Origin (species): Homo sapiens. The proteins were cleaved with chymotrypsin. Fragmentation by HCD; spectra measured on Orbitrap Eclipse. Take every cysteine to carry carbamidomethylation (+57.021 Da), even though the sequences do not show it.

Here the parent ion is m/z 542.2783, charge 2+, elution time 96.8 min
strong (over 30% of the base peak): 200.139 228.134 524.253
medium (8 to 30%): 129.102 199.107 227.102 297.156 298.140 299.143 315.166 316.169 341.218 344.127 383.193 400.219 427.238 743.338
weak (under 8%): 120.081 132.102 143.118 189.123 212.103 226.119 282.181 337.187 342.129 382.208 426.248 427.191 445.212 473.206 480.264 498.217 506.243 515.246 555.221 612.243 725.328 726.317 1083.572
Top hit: NLIPMDPNGL, 0.99
Mods: none
Calculated mass: 1082.5430 Da
Error: -0.9 ppm
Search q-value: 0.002
Specificity: one end was not made by the enzyme
Fragment assignments: y1 (132.102); y2 (189.123); a2 (200.139); b2 (228.134); b3 (341.218); int PMD (344.127); y4-H2O (382.208); y4-NH3 (383.193); y4 (400.219); y5-NH3 (498.217); y5 (515.246); int PMDPN (555.221); int PMDPNG (612.243); y7-H2O (725.328); y7-NH3 (726.317); y7 (743.338)